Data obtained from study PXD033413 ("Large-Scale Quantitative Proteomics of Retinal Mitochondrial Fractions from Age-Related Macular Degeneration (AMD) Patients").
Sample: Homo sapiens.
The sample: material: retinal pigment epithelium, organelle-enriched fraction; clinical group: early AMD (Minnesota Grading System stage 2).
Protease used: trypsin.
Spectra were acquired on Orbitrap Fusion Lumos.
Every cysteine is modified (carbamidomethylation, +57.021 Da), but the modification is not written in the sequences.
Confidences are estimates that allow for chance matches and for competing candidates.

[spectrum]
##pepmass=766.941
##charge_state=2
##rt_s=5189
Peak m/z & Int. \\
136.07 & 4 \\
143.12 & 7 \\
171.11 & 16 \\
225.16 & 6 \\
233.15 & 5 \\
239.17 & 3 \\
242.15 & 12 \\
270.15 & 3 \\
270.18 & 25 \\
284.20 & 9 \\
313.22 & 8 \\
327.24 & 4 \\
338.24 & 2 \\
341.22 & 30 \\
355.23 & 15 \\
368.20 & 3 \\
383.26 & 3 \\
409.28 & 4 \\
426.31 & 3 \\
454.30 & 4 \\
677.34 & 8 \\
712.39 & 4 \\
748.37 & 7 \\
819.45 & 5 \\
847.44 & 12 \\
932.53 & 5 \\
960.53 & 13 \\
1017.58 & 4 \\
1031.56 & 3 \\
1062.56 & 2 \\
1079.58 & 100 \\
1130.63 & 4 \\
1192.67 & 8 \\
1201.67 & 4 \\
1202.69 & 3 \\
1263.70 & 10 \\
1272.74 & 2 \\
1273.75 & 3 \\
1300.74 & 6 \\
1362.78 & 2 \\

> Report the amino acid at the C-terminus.
The residue is threonine (T).

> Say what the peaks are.
143.12 -> a2 | 171.11 -> b2 | 233.15 -> y2 | 242.15 -> internal AVA | 270.18 -> b3 | 284.20 -> internal VAI | 313.22 -> a4 | 341.22 -> b4 | 355.23 -> internal AVAI | 368.20 -> internal PNR | 426.31 -> a5 | 454.30 -> b5 | 677.34 -> internal PNRPPD | 712.39 -> y7 | 1062.56 -> y10-NH3 | 1079.58 -> y10 | 1130.63 -> b11 | 1192.67 -> y11 | 1201.67 -> b12 | 1263.70 -> y12 | 1272.74 -> a13 | 1300.74 -> b13 | 1362.78 -> y13

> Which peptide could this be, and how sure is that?
VAVAIPNRPPDAVLT (confidence 99%)

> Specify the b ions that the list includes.
b2, b3, b4, b5, b11, b12 and b13.

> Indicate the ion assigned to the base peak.
m/z 1079.58 is due to y10, that is, the last 10 residues (PNRPPDAVLT), charge 1+.